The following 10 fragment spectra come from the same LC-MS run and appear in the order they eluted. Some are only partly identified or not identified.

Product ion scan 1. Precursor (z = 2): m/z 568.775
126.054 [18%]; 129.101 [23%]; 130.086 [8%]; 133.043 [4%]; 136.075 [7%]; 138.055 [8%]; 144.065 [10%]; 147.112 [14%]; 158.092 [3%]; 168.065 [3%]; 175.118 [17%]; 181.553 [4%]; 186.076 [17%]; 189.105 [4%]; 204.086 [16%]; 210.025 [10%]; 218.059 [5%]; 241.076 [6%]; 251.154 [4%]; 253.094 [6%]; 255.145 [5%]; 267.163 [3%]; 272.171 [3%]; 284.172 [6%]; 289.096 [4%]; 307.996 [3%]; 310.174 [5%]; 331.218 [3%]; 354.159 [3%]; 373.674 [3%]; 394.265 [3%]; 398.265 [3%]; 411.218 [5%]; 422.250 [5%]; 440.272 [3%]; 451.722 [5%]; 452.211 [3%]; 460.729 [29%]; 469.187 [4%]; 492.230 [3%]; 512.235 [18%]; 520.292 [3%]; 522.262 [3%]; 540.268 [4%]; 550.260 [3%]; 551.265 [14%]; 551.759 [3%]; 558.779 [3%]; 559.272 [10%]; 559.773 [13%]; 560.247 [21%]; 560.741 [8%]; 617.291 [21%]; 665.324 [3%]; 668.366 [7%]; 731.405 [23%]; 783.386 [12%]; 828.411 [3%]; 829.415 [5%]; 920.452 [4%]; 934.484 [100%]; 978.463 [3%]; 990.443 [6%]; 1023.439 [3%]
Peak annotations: y1+ +K at 147.112, y2+ +Y at 310.174, y3+ +T at 411.218, y4+ +E at 540.268, y5+ +K at 668.366, y6+ +D at 783.386, y7+ +H at 920.452, y7++ at 460.729, y8+ +C at 1023.439, y8++ at 512.235, b3+ +LCH at 354.159, b4+ +D at 469.187, b8+ at 990.443, y1-H2O+ at 129.101, y1-NH3+ at 130.086, y4-H2O+ at 522.262, y7-H2O++ at 451.722, y7-NH3++ at 452.211, a2+ at 189.105, precursor-H2O++ at 559.773, imm Y at 136.075
Peptide matches:
* LCHDKETYK [confident]

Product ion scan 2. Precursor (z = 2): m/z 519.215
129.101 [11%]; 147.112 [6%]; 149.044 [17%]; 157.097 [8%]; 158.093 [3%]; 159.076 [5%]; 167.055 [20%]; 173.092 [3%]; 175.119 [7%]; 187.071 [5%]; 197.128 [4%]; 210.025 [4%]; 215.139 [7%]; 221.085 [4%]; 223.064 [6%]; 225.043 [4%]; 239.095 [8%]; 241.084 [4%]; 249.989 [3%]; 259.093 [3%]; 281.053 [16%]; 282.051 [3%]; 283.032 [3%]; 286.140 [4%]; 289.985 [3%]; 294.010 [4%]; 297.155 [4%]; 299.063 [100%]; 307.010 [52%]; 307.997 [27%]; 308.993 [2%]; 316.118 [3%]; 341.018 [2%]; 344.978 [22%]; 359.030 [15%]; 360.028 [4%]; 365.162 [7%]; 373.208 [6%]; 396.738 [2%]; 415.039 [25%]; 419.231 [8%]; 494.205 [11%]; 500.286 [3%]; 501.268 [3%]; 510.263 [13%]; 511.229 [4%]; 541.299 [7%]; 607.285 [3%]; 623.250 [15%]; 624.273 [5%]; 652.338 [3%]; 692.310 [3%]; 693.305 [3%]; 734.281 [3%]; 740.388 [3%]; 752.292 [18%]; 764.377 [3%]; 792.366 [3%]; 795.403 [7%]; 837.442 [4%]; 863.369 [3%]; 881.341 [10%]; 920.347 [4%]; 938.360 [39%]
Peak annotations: y1+ +R at 175.119, y3+ +CS at 365.162, y4+ +E at 494.205, y5+ +E at 623.250, y6+ +E at 752.292, y7+ +E at 881.341, y8+ +G at 938.360, b2+ +VG at 157.097, b3+ +E at 286.140, y1-NH3+ at 158.093, y4-NH3++ at 239.095, y6-H2O+ at 734.281, y8-H2O+ at 920.347, a2+ at 129.101, internal GEE at 316.118
Peptide matches:
* VGEEEECSR [confident]

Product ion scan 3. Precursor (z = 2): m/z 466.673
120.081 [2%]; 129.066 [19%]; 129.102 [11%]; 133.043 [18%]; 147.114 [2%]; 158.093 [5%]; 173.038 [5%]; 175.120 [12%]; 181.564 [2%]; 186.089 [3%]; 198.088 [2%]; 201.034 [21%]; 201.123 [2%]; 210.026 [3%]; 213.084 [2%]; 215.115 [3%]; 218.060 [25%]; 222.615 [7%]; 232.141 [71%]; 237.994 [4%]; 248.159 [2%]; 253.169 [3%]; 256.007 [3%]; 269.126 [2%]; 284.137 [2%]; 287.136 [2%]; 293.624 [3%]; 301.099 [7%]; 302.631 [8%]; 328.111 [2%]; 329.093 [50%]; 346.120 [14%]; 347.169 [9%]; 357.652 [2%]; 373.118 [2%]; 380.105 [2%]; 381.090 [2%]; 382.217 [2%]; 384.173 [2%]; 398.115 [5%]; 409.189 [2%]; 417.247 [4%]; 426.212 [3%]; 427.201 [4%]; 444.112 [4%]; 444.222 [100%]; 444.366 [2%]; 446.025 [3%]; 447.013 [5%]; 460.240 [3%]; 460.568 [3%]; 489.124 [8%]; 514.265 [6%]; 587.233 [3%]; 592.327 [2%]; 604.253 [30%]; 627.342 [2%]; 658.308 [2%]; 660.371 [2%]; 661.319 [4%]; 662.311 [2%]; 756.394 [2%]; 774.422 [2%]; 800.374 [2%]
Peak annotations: y1+ +R at 175.120, y2+ +G at 232.141, y3+ +D at 347.169, y4+ +P at 444.222, y4++ at 222.615, y5+ +C(cam) at 604.253, y5++ at 302.631, b2+ +C(pyrocam)G at 201.034, b3+ +Q at 329.093, b4+ +C(cam) at 489.124, y1-NH3+ at 158.093, y2-NH3+ at 215.115, y4-H2O+ at 426.212, y5-NH3+ at 587.233, y5-H2O++ at 293.624, y6-H2O++ at 357.652, a2+ at 173.038, a3+ at 301.099, internal GQ at 186.089, internal GQC(cam) at 346.120, internal C(cam)PD at 373.118, imm C(cam) at 133.043
Peptide matches:
* C(pyrocam)GQC(cam)PDGR [leaning]

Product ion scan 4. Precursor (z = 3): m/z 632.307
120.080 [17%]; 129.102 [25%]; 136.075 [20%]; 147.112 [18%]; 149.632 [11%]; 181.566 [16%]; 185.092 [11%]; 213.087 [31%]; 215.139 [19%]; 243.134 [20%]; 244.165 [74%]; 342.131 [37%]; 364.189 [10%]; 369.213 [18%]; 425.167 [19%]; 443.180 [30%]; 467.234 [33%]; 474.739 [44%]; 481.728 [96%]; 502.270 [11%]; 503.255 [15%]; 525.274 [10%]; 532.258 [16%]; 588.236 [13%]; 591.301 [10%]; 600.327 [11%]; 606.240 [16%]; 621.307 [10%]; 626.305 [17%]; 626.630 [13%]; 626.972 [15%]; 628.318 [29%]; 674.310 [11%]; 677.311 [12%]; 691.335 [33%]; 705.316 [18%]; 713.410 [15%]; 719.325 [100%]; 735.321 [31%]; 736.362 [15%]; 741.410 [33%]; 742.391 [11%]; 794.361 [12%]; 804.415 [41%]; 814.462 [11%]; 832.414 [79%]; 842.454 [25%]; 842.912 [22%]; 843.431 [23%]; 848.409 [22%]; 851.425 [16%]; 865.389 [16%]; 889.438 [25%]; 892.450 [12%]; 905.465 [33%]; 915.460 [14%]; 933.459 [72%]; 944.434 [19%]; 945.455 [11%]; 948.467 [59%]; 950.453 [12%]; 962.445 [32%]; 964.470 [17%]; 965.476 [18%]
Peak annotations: nothing assigned
Peptide matches: not identified

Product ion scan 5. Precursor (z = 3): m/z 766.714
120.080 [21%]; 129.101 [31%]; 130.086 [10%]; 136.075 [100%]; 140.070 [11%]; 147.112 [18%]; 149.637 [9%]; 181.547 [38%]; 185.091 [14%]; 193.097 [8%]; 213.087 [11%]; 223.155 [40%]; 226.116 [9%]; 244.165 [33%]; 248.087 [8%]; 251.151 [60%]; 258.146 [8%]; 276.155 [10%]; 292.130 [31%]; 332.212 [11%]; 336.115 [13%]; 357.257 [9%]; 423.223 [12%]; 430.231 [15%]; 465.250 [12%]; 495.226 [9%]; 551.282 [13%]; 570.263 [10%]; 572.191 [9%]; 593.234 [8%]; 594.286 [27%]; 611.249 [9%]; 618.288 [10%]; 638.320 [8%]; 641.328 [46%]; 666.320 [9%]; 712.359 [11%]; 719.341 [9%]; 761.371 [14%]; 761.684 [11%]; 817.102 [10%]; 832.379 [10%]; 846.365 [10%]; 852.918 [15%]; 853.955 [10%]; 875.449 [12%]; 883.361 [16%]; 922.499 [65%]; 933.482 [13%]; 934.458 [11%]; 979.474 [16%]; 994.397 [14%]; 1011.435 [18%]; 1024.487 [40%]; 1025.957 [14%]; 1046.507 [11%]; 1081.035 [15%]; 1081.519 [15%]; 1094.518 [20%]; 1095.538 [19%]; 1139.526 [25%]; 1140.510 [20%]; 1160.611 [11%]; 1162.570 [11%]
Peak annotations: y1+ +K at 147.112, y2+ +E at 276.155, y3+ +F at 423.223, y4+ +Q at 551.282, y5+ +D at 666.320, y7+ +NC at 883.361, y8+ +Q at 1011.435, y9+ +K at 1139.526, y9++ at 570.263, y14++ at 852.918, y17++ +VDE at 1024.487, y18++ +L at 1081.035, b2+ +HL at 251.151, b4+ +VD at 465.250, b5+ +E at 594.286, b9+ at 1046.507, y1-H2O+ at 129.101, y1-NH3+ at 130.086, y2-H2O+ at 258.146, y8-NH3+ at 994.397, y10-NH3++ at 618.288, b3-H2O+ at 332.212, a2+ at 223.155, imm F at 120.080
Peptide matches:
* HLVDEPQNLIKQNCDQFEK [confident]

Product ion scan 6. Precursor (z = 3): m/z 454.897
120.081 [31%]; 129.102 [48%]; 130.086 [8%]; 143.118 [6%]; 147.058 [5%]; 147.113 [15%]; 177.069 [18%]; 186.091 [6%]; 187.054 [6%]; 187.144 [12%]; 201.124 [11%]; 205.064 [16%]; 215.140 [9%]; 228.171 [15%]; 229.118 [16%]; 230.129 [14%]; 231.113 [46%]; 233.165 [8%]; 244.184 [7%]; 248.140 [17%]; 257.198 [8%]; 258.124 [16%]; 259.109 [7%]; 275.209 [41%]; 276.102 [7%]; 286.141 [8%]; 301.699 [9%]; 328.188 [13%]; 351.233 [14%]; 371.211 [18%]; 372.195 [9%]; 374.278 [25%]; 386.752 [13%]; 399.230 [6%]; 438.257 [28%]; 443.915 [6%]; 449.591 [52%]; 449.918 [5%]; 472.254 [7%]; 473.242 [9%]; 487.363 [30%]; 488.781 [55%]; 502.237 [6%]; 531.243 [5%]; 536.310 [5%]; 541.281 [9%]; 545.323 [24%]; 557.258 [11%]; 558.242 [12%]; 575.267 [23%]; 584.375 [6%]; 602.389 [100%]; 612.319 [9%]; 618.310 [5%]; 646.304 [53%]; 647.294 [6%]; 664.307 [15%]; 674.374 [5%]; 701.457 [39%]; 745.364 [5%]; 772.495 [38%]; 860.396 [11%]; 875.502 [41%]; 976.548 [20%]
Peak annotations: y1+ +K at 147.113, y6+ at 664.307, b2+ +SL at 201.124, y1-H2O+ at 129.102, y1-NH3+ at 130.086, imm F at 120.081
Peptide matches:
* SLHTLFGDELCK [doubtful]

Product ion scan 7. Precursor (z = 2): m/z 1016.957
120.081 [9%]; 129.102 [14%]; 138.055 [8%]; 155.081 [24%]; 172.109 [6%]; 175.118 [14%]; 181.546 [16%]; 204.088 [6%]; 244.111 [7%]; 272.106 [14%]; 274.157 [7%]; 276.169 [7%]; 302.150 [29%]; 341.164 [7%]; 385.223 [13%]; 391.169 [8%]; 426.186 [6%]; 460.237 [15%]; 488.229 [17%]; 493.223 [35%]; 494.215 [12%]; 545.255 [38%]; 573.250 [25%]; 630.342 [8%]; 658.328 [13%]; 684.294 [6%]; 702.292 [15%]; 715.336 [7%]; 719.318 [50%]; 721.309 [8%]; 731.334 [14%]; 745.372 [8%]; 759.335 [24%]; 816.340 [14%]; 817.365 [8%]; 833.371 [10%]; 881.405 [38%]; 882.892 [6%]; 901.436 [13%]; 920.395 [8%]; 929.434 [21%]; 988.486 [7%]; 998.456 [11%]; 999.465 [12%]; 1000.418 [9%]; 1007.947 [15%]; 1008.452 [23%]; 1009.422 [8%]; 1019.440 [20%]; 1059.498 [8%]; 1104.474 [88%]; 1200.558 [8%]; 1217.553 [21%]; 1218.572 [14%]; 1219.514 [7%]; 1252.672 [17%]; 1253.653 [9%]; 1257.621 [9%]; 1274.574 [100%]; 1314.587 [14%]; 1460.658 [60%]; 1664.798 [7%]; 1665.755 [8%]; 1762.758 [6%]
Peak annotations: y1+ +R at 175.118, y2+ +T at 276.169, y4+ +GC(cam) at 493.223, y6+ +PE at 719.318, y7+ +N at 833.371, y8+ +S at 920.395, y10+ +SP at 1104.474, y11+ +L at 1217.553, y12+ +G at 1274.574, y13+ +W at 1460.658, y16++ +PGF at 881.405, b2+ +C(pyrocam)K at 272.106, b4+ +PG at 426.186, b5+ +F at 573.250, b6+ +W at 759.335, b7+ +G at 816.340, b8+ +L at 929.434, b11+ +SPS at 1200.558, b12+ +N at 1314.587, y6-NH3+ at 702.292, y9-NH3+ at 1000.418, b9-H2O+ at 998.456, a2+ at 244.111, a3+ at 341.164, a5+ at 545.255, a6+ at 731.334, a8+ at 901.436, precursor-H2O++ at 1007.947, precursor-NH3++ at 1008.452, internal PG at 155.081, internal PGF at 302.150, internal PGFW at 488.229, imm F at 120.081, b9-H2O+ 13C at 999.465
Peptide matches:
* C(pyrocam)KPGFWGLSPSNPEGC(cam)TR [leaning]

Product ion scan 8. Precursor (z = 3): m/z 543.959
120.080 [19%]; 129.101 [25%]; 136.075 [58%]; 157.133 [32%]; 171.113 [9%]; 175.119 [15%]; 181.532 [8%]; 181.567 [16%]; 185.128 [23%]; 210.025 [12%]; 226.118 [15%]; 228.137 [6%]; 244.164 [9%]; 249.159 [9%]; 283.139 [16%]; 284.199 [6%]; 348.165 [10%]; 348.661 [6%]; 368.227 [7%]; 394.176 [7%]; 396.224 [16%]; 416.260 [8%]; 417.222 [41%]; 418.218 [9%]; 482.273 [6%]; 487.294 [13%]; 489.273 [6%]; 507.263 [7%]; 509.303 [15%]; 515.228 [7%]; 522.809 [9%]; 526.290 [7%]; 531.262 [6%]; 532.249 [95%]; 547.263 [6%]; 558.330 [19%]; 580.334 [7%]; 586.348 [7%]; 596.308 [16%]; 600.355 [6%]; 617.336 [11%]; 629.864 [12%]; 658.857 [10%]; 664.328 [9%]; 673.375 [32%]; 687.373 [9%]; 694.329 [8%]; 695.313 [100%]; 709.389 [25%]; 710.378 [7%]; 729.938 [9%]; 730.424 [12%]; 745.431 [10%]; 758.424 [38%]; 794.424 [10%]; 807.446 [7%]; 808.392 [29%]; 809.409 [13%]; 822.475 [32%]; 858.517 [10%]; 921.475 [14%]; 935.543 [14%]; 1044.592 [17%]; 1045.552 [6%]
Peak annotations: y1+ +R at 175.119, y4+ +GNA at 417.222, y5+ +N(deam) at 532.249, y6+ +Y at 695.313, y6++ at 348.165, y7+ +L at 808.392, y8+ +L at 921.475, y12++ at 658.857, b2+ +AL at 185.128, b6+ at 596.308, b7+ +L at 709.389, b8+ +L at 822.475, b9+ +L at 935.543, y5-NH3+ at 515.228, a2+ at 157.133, internal GL at 171.113, internal PQ at 226.118, internal PQG at 283.139, internal GLL at 284.199, internal PQGL at 396.224, imm Y at 136.075
Peptide matches:
* ALEPQGLLLYN(deam)GNAR [confident]

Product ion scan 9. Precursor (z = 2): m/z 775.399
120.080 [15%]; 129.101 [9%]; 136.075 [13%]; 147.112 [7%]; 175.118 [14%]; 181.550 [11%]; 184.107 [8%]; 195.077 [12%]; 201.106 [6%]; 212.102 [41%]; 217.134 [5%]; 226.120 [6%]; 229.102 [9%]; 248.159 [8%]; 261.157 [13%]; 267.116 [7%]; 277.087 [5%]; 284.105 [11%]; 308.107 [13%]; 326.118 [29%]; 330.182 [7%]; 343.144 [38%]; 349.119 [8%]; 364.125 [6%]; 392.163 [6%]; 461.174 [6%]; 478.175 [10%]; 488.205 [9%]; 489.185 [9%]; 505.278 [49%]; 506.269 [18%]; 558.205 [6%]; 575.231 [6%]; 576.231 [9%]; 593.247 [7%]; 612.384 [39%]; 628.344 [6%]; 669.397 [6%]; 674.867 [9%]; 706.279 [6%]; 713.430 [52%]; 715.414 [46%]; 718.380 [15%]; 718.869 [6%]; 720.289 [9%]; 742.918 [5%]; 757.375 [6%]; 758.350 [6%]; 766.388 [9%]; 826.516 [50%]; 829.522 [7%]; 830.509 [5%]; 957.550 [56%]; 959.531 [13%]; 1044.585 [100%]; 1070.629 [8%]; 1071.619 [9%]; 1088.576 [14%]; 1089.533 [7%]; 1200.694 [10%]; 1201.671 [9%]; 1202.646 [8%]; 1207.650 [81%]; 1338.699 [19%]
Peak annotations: y1+ +R at 175.118, y5+ at 612.384, y6+ +T at 713.430, y7+ +I at 826.516, y8+ +M at 957.550, y9+ +S at 1044.585, y10+ +Y at 1207.650, y11+ +M at 1338.699, y12++ +P at 718.380, b2+ +NP at 212.102, b3+ +M at 343.144, b5+ +YS at 593.247, b2-NH3+ at 195.077, b3-NH3+ at 326.118, b4-H2O+ at 488.205, b4-NH3+ at 489.185, b5-H2O+ at 575.231, b6-H2O+ at 706.279, a2+ at 184.107, precursor-H2O++ at 766.388, internal PM-CO at 201.106, internal PM at 229.102, internal PMY at 392.163, imm Y at 136.075
Peptide matches:
* NPMYSMITPNILR [confident]

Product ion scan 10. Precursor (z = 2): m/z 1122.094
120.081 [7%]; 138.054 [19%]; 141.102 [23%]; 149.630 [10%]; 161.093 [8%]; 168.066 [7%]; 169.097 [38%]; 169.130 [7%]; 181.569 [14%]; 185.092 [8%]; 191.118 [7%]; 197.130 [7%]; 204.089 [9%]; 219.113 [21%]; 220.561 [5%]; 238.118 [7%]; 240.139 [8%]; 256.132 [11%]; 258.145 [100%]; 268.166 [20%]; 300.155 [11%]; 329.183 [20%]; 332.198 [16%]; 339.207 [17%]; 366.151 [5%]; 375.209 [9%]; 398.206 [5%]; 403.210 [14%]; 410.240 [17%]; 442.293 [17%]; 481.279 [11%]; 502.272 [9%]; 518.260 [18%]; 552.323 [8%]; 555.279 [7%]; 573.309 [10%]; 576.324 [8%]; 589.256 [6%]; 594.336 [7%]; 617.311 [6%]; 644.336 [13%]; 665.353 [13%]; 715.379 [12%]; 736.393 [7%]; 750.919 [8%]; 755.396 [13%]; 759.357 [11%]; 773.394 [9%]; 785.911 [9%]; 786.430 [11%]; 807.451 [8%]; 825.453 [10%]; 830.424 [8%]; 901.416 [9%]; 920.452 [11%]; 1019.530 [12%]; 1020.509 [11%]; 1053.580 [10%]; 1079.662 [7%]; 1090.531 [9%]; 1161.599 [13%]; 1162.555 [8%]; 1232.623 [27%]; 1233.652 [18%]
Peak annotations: y2+ +AA at 161.093, y3+ +P at 258.145, y4+ +A at 329.183, b2+ +AF at 219.113, b3+ +L at 332.198, b5+ +AD at 518.260, b8+ +PSA at 773.394, b9+ +F at 920.452, b10+ +V at 1019.530, b12+ +AA at 1161.599, b13+ +A at 1232.623, a2+ at 191.118, internal PSA-H2O at 238.118, internal PSA at 256.132, internal APV at 268.166, internal LAD at 300.155, internal PVAAA at 410.240, imm F at 120.081
Peptide matches:
* AFLADPSAFVAAAPVAAATTAAPAA [fairly confident]

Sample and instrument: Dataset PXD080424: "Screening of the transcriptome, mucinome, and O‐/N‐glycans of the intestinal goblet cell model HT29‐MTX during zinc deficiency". This sample is of Homo sapiens origin. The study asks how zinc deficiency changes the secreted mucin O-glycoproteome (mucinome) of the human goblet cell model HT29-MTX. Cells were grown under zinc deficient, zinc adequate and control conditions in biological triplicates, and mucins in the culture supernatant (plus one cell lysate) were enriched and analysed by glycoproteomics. The protease used was trypsin. Note that the data were acquired on Orbitrap Eclipse with HCD fragmentation.